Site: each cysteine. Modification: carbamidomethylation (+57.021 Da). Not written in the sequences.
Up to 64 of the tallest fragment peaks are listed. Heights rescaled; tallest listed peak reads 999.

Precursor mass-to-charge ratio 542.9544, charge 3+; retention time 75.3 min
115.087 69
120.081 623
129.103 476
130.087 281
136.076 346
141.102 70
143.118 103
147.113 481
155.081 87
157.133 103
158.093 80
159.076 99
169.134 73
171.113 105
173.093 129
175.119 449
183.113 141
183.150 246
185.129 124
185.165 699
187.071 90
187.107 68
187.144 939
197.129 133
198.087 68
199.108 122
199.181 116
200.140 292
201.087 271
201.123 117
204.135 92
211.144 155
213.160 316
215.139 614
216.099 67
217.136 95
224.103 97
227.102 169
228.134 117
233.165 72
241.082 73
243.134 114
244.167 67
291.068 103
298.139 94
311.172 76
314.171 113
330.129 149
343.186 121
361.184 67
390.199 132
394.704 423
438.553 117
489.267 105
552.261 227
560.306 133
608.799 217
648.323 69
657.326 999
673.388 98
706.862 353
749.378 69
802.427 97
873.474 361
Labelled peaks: y1 (175.12), y3 (361.18), y7++ (394.70), y10++ (552.26), y11++ (608.80), y12++ (657.33), y12+++ (438.55), y13++ (706.86), b2 (215.14), y1-NH3 (158.09), y12-H2O++ (648.32), b2-H2O (197.13), a2 (187.14), internal LAE (314.17)
Candidate: TIVPLAEDARAEGER (near certain, 99%)
Modified residues: none
Mass error: +2.5 ppm
Explained intensity: 36%
Backbone bonds with an ion: 7 of 14
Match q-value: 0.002
Protein match: Zinc finger protein lin-13 (lin-13, Q11107)
Location: 197-211
Neutral mass: 1625.841 Da
Residues whose order the peaks leave open: T1-I2, A6-D8, A9-E12, G13-E14

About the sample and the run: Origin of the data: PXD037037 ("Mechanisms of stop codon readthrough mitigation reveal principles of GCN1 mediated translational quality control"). Organisms in this study: Caenorhabditis elegans and Homo sapiens. The enzyme used for digestion was trypsin. How were the spectra acquired? On Q Exactive HF, using HCD.